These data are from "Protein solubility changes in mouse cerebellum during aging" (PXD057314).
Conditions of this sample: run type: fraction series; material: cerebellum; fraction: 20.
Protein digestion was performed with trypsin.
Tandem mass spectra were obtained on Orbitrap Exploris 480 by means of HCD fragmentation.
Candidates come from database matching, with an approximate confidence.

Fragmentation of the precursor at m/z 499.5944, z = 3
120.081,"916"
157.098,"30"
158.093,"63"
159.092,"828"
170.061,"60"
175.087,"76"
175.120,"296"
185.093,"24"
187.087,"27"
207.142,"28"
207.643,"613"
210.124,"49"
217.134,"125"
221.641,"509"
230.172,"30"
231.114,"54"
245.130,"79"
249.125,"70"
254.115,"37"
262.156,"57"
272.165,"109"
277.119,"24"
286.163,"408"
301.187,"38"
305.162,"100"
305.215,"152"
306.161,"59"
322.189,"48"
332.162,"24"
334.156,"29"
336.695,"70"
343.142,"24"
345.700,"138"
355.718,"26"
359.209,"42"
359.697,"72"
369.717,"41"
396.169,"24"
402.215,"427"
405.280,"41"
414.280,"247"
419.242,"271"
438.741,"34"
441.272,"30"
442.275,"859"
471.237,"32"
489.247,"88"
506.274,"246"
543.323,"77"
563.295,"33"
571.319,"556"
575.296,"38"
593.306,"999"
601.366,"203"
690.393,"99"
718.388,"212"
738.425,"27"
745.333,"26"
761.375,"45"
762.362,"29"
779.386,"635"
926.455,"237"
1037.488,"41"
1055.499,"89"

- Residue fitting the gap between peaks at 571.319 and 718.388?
  The spacing comes out at 147.069. That corresponds to phenylalanine (F), residue mass 147.068.

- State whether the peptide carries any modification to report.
  Yes, specifically a TMTpro tag on the N-terminus.

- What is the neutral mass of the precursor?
  The calculation (m/z − 1.00728) × 3 returns 1495.761 Da.

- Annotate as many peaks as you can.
  175.120: y(1) +R; 322.189: y(2) +F; 419.242: y(3) +P; 210.124: y(3)^2; 506.274: y(4) +S; 593.306: y(5) +S; 779.386: y(6) +W; 926.455: y(7) +F; 1055.499: y(8) +E; 442.275: b(1) +[+304.2071]-H; 221.641: b(1)^2; 571.319: b(2) +E; 286.163: b(2)^2; 718.388: b(3) +F; 359.697: b(3)^2; 158.093: y(1)-NH3; 305.162: y(2)-NH3; 402.215: y(3)-NH3; 489.247: y(4)-NH3; 245.130: y(4)-NH3^2; 575.296: y(5)-H2O; 761.375: y(6)-H2O; 762.362: y(6)-NH3; 1037.488: y(8)-H2O; 414.280: a(1); 543.323: a(2); 690.393: a(3); 157.098: int SP-CO; 185.093: int SP; 249.125: int EF-CO; 277.119: int EF; 306.161: int FW-CO; 332.162: int SPF; 334.156: int FW; 120.081: immonium F; 159.092: immonium W; 305.215: whole tag

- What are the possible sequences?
  1) [+304.2071]-HEFWSSPFR 99%

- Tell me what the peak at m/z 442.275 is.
  The ion b(1) accounts for m/z 442.275: the first residue (H), charge 1+.

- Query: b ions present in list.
  b1, b2 and b3.

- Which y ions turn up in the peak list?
  y1, y2, y3, y4, y5, y6, y7 and y8.